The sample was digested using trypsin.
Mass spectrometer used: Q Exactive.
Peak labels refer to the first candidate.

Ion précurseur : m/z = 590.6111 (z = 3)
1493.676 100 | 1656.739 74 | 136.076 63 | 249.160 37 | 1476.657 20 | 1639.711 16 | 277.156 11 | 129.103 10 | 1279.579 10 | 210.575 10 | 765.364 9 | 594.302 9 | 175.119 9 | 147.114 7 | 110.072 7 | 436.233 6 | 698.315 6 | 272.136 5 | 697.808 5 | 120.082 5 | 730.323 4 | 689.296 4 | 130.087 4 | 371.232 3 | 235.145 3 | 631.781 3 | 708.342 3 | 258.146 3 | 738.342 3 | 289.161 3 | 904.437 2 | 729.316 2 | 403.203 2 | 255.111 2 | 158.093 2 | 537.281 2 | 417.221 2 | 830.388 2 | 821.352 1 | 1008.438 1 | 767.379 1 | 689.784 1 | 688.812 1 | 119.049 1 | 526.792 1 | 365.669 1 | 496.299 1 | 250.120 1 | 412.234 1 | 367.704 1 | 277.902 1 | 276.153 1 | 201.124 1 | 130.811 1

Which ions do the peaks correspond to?
175.119: y1 +R; 289.161: y2 +N; 436.233: y3 +F; 537.281: y4 +T; 594.302: y5 +G; 708.342: y6 +N; 765.364: y7 +G; 1279.579: y11; 697.808: y12 2+ +D; 1493.676: y13 +V; 1656.739: y14 +Y; 277.156: b2 +IY; 158.093: y1-NH3; 272.136: y2-NH3; 631.781: y11-NH3 2+; 689.296: y12-NH3 2+; 1476.657: y13-NH3; 738.342: y13-H2O 2+; 1639.711: y14-NH3; 249.160: a2; 120.082: immonium F; 136.076: immonium Y; 698.315: y12 2+ M+1

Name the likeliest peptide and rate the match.
IYVDRDNEGNGTFNR (confidence 0.99)

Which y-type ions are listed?
y1, y2, y3, y4, y5, y6, y7, y11, y12, y13 and y14.